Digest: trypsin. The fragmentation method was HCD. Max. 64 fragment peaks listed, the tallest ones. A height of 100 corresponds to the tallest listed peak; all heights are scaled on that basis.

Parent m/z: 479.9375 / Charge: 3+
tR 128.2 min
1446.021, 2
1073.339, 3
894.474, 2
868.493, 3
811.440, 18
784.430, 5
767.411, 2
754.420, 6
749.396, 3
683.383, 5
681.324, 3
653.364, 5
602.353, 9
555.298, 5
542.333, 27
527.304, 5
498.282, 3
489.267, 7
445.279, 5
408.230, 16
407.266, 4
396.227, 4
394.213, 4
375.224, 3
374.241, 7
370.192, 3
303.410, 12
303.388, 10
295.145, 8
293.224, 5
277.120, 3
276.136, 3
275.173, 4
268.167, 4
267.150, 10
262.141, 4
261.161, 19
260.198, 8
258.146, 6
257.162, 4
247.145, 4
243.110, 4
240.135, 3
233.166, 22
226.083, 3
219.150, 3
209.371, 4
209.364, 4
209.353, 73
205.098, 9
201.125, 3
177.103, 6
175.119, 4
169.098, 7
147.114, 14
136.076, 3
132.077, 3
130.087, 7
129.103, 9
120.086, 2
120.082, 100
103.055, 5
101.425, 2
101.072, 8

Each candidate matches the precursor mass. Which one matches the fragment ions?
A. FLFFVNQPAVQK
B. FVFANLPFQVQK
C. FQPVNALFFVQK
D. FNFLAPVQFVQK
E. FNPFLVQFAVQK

Candidate A, FLFFVNQPAVQK.

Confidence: confident
Peak identities: 101.072 imm(Q), 120.082 imm(F), 129.103 y1-H2O, 130.087 y1-NH3, 147.114 y1, 169.098 internal PA, 219.150 internal FV-CO, 233.166 a2, 243.110 internal NQ, 247.145 internal FV, 257.162 y2-H2O, 258.146 y2-NH3, 261.161 b2, 267.150 internal FF-CO, 268.167 internal PAV, 275.173 y2, 295.145 internal FF, 374.241 y3, 394.213 internal FFV, 396.227 internal QPAV, 408.230 b3, 445.279 y4, 527.304 a4, 542.333 y5, 555.298 b4, 653.364 y6-NH3, 767.411 y7-NH3, 784.430 y7
Probably co-isolated: FGAFEFLK (2+), giving 205.098 b2, 260.198 y2, 276.136 b3, 407.266 y3, 683.383 y5, 754.420 y6, 811.440 y7